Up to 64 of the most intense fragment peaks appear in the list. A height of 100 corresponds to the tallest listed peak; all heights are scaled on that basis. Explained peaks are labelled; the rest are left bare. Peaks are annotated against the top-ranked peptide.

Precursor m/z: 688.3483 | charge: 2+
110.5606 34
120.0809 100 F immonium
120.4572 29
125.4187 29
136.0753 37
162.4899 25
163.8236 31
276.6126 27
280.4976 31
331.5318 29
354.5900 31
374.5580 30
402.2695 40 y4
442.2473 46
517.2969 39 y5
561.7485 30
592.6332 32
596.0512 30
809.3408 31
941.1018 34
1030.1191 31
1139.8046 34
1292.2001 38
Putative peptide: EPFEGWLDLAAK (prob. 0.60)

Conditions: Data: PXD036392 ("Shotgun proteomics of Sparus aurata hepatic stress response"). Species: Sparus aurata. Peptides were produced with trypsin as the protease. The instrument in this experiment was Q Exactive.